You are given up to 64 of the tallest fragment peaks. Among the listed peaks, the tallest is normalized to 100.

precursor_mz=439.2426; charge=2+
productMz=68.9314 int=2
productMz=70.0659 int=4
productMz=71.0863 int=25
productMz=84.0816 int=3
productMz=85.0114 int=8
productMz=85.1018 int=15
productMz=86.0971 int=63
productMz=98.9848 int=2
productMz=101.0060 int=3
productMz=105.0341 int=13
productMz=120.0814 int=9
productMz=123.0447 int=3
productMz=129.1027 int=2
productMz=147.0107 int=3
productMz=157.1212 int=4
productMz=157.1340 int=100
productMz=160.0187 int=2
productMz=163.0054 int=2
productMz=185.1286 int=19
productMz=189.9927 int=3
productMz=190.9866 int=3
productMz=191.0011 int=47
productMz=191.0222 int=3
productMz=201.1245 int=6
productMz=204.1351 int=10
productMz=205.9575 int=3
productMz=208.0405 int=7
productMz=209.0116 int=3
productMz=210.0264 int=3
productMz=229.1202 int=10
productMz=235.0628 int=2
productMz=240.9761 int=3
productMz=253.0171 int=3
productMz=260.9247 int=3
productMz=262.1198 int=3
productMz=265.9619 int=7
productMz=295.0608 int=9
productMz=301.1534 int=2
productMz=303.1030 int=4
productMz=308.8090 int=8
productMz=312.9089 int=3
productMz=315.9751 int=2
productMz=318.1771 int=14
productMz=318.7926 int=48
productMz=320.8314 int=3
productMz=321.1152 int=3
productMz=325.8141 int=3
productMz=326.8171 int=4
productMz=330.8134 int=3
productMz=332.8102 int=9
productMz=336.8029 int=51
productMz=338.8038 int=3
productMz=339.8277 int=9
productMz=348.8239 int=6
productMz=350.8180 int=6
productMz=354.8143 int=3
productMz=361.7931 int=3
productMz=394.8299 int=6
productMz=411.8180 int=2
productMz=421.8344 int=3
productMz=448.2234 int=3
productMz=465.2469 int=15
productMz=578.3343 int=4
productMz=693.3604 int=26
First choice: AIDLFNGK
Reliability: 98%
Theoretical neutral mass: 876.4705 Da; Bond coverage: 5 of 7; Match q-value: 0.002; Neutral mass: 876.471 Da; Stretches of unproven order: A1-I2, G7-K8
Fragment matches: 204.1351 y2, 318.1771 y3, 465.2469 y4, 578.3343 y5, 693.3604 y6, 185.1286 b2, 129.1027 y1-H2O, 301.1534 y3-NH3, 448.2234 y4-NH3, 157.1340 a2, 201.1245 int(ID-CO), 229.1202 int(ID), 262.1198 int(FN), 84.0816 Imm-K-NH3, 86.0971 Imm-L/I, 120.0814 Imm-F

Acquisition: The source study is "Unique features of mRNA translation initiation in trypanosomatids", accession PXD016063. The study's record names Leishmania tarentolae and Trypanosoma cruzi strain CL Brener. The enzyme used for digestion was trypsin. What were the spectra measured on? Q Exactive.